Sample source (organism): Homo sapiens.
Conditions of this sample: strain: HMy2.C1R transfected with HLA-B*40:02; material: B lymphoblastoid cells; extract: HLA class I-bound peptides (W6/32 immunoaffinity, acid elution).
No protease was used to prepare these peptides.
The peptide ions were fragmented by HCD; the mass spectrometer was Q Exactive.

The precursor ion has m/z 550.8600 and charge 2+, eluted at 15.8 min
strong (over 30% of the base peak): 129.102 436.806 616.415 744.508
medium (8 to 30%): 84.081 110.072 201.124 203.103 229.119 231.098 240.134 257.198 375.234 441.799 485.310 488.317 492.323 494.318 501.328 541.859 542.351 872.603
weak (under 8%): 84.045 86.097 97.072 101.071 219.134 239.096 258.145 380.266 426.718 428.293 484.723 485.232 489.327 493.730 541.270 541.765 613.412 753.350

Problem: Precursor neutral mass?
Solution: M = (m/z − 1.00728) × 2 = 1099.705 Da.

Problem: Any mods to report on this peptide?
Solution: No, nothing to report.

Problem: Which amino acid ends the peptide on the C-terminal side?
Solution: That is leucine or isoleucine (L/I).

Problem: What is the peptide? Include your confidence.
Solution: VEKKKIRSL (confident, 99%)

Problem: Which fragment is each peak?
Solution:
84.045  imm E-H2O
84.081  imm K-NH3
86.097  imm L/I
201.124  a2
219.134  y2
229.119  b2
240.134  internal EK-H2O
257.198  internal KK
258.145  internal EK
375.234  y3
428.293  y7-NH3^2+
436.806  y7^2+
441.799  b7^2+
485.310  b4
488.317  y4
492.323  y8-H2O^2+
501.328  y8^2+
541.859  p-H2O^2+
542.351  p-NH3^2+
616.415  y5
744.508  y6
872.603  y7

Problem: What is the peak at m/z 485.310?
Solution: The ion b4 accounts for m/z 485.310: the first 4 residues (VEKK), charge 1+.

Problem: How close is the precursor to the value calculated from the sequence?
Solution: The calculated value is m/z 550.8611, and the resulting error is -2.1 ppm.